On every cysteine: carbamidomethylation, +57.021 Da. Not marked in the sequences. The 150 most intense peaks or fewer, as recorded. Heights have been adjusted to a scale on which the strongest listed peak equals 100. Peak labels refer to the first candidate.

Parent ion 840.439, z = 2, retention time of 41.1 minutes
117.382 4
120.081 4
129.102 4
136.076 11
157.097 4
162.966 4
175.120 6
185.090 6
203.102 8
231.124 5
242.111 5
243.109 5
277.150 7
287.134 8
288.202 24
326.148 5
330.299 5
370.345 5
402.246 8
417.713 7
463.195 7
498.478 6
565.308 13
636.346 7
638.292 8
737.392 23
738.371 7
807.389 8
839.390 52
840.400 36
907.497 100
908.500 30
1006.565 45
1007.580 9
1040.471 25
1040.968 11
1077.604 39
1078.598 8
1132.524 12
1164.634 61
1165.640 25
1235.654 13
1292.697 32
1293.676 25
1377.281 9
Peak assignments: 129.10 -> int. VG-CO | 136.08 -> imm. Y | 157.10 -> int. VG | 175.12 -> y1 | 185.09 -> b2-H2O | 203.10 -> b2 | 242.11 -> b3-H2O | 243.11 -> int. GQG | 287.13 -> int. TGQ | 402.25 -> y3 | 565.31 -> y4 | 636.35 -> y5 | 737.39 -> y6 | 907.50 -> y8 | 908.50 -> y8 M+1 | 1006.57 -> y9 | 1077.60 -> y10 | 1078.60 -> y10 M+1 | 1164.63 -> y11 | 1165.64 -> y11 M+1 | 1292.70 -> y13
Leading candidate: TTGQGASAVGLTAYVQR
P(correct): 0.99
Mods: none | Chemical formula: C71H118N22O25 | Monoisotopic mass: 1678.8638 Da | Matched intensity: 60% | Cleavages seen: 11 of 16

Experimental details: Material from Homo sapiens was analysed. The spectra were recorded with HCD fragmentation.